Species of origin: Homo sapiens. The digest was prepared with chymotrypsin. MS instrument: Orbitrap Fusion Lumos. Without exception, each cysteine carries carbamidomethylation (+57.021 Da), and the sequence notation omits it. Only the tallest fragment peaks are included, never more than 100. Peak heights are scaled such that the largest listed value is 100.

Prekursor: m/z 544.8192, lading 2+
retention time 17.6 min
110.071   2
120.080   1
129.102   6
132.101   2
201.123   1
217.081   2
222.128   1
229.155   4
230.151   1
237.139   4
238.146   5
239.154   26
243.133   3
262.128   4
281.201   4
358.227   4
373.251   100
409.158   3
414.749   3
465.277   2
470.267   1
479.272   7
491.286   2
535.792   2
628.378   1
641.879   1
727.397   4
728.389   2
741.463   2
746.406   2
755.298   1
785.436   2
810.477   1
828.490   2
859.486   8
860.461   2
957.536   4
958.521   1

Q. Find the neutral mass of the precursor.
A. The neutral mass is 1087.624 Da, from (m/z − 1.00728) × 2.

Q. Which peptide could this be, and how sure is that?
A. TKLRELSEL
Reliability: 99%

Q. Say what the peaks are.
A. 132.101 [y1] | 746.406 [y6] | 859.486 [y7] | 230.151 [b2] | 628.378 [b5] | 741.463 [b6] | 828.490 [b7] | 414.749 [b7²⁺] | 957.536 [b8] | 479.272 [b8²⁺] | 243.133 [y2-H2O] | 728.389 [y6-H2O] | 810.477 [b7-H2O] | 470.267 [b8-H2O²⁺]